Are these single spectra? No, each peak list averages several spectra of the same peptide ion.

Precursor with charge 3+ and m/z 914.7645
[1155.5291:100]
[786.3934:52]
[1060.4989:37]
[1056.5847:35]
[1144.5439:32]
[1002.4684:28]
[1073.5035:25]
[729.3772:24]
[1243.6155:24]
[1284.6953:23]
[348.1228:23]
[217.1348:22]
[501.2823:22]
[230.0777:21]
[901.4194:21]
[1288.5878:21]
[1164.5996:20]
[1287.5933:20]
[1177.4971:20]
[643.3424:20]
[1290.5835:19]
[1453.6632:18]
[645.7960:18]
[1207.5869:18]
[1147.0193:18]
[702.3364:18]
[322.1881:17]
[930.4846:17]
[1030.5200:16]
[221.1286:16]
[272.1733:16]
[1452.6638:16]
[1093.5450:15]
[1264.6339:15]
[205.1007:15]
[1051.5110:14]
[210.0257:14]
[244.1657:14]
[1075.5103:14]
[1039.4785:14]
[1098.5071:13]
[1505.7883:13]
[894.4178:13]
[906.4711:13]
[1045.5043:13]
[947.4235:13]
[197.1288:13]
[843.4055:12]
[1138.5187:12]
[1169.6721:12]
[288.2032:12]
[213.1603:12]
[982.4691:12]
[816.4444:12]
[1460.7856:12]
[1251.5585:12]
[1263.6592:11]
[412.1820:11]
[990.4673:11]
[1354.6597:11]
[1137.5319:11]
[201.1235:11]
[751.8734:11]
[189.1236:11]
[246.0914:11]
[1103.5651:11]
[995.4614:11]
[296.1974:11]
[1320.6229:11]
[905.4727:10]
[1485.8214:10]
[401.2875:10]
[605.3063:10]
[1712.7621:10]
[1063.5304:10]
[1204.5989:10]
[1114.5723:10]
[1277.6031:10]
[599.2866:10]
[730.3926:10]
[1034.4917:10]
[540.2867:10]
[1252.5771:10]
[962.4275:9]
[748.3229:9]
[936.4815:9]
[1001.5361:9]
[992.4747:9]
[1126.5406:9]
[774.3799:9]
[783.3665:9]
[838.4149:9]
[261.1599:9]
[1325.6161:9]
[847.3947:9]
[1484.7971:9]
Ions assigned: 189.12 = y2; 1030.52 = y9; 348.12 = b3; 947.42 = b9; 1060.50 = b10; 1320.62 = b12; 783.37 = b14^2; 1712.76 = b15; 1098.51 = b19^2; 1155.53 = b20^2; 1277.60 = b22^2; 1075.51 = y18-H2O^2; 1147.02 = b20-NH3^2; 1325.62 = b23-NH3^2; 205.10 = a2; 230.08 = int GGD
Best candidate: TMDIGGDKELPYMNFPKEENPFLG
Match confidence: probable, 90%
PTMs: none | Formula: C123H184N28O39S2 | Share of listed intensity explained: 22% | Bonds covered: 9 of 23 | Order taken from the database: T1-D3, I4-E9, P11-Y12, M13-N14, P16-E19, P21-F22, L23-G24

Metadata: The sample under study is from Escherichia coli. Fragmentation | HCD.